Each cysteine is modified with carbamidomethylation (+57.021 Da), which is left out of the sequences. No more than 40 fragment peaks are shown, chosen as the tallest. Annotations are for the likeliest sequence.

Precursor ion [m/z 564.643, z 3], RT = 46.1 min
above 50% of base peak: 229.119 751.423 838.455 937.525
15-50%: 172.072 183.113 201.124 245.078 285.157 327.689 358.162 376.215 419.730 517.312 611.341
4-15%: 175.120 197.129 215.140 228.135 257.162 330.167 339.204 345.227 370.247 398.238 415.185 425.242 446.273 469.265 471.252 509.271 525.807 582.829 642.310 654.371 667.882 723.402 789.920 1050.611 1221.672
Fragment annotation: {"y(1)+ +R": 175.12, "y(3)+ +GI": 345.23, "y(4)+ +T": 446.27, "y(5)+ +A": 517.31, "y(6)+ +H": 654.37, "y(6)++": 327.69, "y(7)+ +P": 751.42, "y(7)++": 376.22, "y(8)+ +S": 838.46, "y(8)++": 419.73, "y(9)+ +V": 937.53, "y(9)++": 469.27, "y(10)+ +L": 1050.61, "y(10)++": 525.81, "y(11)++ +N": 582.83, "y(12)+ +G": 1221.67, "y(12)++": 611.34, "y(13)++ +L": 667.88, "y(15)++ +DE": 789.92, "b(2)+ +ID": 229.12, "b(3)+ +E": 358.16, "b(4)+ +L": 471.25, "b(6)+ +GN": 642.31, "y(14)-H2O++": 723.40, "a(2)+": 201.12, "a(3)+": 330.17, "int GN": 172.07, "int NL": 228.14, "int DE": 245.08, "int LGN": 285.16, "int LGNL": 398.24, "int DELG": 415.19}
Match: IDELGNLVSPHATGIR
Certainty: 99%
Modifications: none; Calculated monoisotopic mass: 1690.9002 Da; Cleavages seen: 14 of 15; Species: Homo sapiens; Measured neutral mass: 1690.907 Da; Residues the ladder does not order: G14-I15

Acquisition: Source organism: Homo sapiens. The peptides result from digestion with trypsin. Which fragmentation method? HCD.